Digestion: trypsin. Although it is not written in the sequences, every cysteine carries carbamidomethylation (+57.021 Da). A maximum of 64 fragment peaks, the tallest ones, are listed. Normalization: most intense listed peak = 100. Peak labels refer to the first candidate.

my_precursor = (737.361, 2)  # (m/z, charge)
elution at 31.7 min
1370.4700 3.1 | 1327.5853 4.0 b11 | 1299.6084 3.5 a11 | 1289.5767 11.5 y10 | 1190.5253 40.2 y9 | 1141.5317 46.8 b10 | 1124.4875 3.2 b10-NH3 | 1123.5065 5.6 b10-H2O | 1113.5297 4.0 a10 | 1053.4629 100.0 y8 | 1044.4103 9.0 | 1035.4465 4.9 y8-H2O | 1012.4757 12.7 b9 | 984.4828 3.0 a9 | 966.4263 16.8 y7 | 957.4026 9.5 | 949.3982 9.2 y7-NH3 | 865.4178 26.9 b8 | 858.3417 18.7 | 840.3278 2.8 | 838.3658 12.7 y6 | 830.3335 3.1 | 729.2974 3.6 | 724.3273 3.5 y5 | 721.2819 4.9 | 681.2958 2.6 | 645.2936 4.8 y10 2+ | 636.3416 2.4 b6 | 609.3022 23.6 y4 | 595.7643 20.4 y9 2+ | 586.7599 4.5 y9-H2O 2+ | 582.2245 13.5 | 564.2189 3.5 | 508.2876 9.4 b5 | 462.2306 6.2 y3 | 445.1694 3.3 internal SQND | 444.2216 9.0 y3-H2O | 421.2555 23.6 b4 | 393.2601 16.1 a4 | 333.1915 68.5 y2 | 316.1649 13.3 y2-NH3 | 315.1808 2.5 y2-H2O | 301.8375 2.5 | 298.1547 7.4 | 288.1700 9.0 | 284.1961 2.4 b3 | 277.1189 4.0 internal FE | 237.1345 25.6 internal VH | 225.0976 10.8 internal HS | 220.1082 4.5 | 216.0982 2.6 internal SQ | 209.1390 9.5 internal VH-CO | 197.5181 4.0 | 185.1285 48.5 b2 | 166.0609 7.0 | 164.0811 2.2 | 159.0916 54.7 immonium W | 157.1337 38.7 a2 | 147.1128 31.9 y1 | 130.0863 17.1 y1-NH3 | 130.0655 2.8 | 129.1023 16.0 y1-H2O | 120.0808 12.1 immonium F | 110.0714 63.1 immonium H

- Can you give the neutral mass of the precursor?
  M = (m/z − 1.00728) × 2 = 1472.707 Da.

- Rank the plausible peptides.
  AIVHSQNDFEWK (99%)

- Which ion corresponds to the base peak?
  The peak at m/z 1053.4629 is y8: the last 8 residues (SQNDFEWK), charge 1+.

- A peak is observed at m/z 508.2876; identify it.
  m/z 508.2876: b5, the first 5 residues (AIVHS), charge 1+.